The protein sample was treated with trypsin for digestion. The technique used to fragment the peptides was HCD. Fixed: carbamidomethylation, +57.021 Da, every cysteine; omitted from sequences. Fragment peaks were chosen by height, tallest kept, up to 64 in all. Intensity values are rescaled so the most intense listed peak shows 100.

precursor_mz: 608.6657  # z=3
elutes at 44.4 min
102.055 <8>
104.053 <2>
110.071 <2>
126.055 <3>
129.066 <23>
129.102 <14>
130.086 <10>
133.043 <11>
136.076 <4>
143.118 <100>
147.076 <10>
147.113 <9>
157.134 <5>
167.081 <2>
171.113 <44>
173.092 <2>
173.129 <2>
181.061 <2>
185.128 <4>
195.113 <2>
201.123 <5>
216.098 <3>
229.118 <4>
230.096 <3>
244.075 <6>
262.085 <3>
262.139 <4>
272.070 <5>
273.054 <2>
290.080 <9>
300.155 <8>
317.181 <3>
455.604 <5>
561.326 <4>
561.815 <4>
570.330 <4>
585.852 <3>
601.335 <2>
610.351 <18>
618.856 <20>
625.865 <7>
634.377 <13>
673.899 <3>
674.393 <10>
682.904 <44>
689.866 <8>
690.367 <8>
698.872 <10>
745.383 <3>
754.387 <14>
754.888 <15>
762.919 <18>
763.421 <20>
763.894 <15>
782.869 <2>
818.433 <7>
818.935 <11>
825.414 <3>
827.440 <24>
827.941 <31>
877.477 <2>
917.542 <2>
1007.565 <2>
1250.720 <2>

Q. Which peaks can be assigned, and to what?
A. 102.055 immonium E | 129.102 y1-H2O | 130.086 y1-NH3 | 133.043 immonium C(cam) | 143.118 a2 | 147.113 y1 | 171.113 b2 | 173.092 int. TA | 195.113 int. PP | 201.123 int. VE-CO | 229.118 int. VE | 262.085 int. EC-CO | 262.139 y2 | 272.070 int. EC-H2O | 290.080 int. EC | 300.155 b3 | 585.852 y10²⁺ | 625.865 y11-NH3²⁺ | 634.377 y11²⁺ | 673.899 y12-H2O²⁺ | 674.393 y12-NH3²⁺ | 682.904 y12²⁺ | 762.919 y13²⁺ | 763.421 y13²⁺ isotope | 818.433 y14-H2O²⁺ | 818.935 y14-NH3²⁺ | 827.440 y14²⁺ | 827.941 y14²⁺ isotope | 917.542 y8 | 1250.720 y11-NH3

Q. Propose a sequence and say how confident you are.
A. AVECPPPRTTARLLDK (confidence 99%)

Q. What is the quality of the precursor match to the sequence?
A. Error +1.6 ppm vs. calculated m/z 608.6647.

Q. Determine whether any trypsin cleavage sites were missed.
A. The count is 2, after R8 and R12.

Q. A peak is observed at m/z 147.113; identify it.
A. The peak at m/z 147.113 is y1: the last residue (K), charge 1+.

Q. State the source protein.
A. Lysine--tRNA ligase (Kars1, Q99MN1), residues 429 to 444.